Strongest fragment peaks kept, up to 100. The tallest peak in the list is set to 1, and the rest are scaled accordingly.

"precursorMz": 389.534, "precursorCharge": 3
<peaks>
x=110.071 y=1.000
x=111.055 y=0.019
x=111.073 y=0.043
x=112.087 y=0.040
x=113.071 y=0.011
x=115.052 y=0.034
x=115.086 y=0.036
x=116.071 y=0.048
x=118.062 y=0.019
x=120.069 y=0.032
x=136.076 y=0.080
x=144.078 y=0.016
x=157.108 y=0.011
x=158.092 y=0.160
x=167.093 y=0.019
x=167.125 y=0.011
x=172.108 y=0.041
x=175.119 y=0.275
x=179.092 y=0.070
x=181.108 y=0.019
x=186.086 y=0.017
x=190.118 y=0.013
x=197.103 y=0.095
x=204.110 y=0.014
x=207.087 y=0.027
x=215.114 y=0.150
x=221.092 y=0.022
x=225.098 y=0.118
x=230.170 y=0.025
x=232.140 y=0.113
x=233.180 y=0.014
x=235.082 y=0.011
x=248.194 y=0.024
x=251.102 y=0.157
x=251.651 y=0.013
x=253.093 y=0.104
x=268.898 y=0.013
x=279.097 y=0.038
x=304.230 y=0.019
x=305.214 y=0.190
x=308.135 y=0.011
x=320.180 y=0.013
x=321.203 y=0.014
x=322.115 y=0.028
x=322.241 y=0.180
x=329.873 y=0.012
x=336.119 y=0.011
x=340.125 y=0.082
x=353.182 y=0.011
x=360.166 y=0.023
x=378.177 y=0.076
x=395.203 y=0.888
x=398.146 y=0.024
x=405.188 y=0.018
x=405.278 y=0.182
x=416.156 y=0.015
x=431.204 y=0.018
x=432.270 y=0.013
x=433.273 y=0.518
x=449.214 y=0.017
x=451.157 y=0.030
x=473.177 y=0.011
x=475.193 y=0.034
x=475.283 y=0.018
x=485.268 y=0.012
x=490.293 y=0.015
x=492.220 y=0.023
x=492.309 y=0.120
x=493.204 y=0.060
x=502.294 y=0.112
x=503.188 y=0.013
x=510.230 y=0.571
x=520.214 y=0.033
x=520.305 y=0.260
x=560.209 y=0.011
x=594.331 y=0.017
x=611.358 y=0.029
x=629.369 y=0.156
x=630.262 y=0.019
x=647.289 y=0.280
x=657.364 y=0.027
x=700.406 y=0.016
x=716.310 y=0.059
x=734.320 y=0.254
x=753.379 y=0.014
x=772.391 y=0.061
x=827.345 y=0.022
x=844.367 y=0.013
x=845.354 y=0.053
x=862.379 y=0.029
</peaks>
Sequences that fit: {"(+304.21)-QSHDYGR": "very high, 99%"}
Matched intensity: 84%
Protein's organism: Mus musculus
Measured neutral mass: 1165.580 Da
Order not shown by the fragments: none
Peak assignments:
175.12 → y1
232.14 → y2
395.20 → y3
510.23 → y4
647.29 → y5
734.32 → y6
433.27 → b1
520.31 → b2
657.36 → b3
772.39 → b4
157.11 → y1-H2O
158.09 → y1-NH3
215.11 → y2-NH3
378.18 → y3-NH3
492.22 → y4-H2O
493.20 → y4-NH3
630.26 → y5-NH3
716.31 → y6-H2O
502.29 → b2-H2O
320.18 → b3-H2O++
405.28 → a1
492.31 → a2
629.37 → a3
197.10 → internal SH-CO
207.09 → internal SH-H2O
221.09 → internal YG
225.10 → internal SH
251.10 → internal DY-CO
253.09 → internal HD
279.10 → internal DY
322.12 → internal SHD-H2O
336.12 → internal DYG
340.13 → internal SHD
416.16 → internal HDY
473.18 → internal HDYG
503.19 → internal SHDY
110.07 → Imm-H
112.09 → Imm-R-NH3
136.08 → Imm-Y
305.21 → tag ion
111.07 → Imm-H iso1

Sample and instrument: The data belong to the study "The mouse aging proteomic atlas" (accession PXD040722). The sample was prepared from Mus musculus. The sample: strain: C57BL/6J; genotype: wild type; mixed in run: ages 6, 15, 24 and 30 months. Proteolysis: trypsin. Run on Orbitrap Fusion Lumos.